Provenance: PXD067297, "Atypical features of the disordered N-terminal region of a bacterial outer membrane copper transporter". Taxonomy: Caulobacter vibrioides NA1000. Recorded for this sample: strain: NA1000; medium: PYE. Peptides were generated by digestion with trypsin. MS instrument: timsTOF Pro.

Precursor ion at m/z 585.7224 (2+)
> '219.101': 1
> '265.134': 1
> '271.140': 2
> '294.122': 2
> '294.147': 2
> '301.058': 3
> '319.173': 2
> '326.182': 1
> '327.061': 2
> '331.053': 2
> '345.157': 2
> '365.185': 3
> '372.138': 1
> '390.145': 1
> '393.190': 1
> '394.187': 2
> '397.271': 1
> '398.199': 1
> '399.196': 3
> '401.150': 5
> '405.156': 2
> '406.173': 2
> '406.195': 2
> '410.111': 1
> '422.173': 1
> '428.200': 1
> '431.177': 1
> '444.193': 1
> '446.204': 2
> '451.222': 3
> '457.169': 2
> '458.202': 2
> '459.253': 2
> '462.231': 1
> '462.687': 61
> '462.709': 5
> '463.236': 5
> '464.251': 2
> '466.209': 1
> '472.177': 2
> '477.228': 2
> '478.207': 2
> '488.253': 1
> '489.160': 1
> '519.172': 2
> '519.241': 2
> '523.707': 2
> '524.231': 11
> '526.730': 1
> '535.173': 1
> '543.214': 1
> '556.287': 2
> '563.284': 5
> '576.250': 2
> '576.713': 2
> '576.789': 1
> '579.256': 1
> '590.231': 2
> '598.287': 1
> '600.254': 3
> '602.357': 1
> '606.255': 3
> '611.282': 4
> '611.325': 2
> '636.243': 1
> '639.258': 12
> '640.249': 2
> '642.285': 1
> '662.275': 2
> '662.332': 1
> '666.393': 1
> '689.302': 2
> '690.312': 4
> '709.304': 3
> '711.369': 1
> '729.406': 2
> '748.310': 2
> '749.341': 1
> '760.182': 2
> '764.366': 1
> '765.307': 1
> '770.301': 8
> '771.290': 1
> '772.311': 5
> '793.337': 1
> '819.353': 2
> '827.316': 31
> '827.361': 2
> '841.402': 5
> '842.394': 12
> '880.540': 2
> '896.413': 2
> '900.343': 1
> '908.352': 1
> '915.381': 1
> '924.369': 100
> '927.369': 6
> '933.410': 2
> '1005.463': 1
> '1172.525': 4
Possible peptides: {"DMPGMDMSMR": "confident"}
Elemental formula: C44H75N13O16S4
Theoretical neutral mass: 1169.4338 Da
Explained intensity: 55%
Taxon: Caulobacter vibrioides
Neutral mass: 1169.430 Da
Specificity: one end was not made by the enzyme
Marked peaks:
* 393.190 = y3
* 401.150 = b4
* 405.156 = y7-H2O++
* 462.687 = y8++
* 524.231 = y4
* 576.713 = p-H2O++
* 639.258 = y5
* 770.301 = y6
* 827.316 = y7
* 924.369 = y8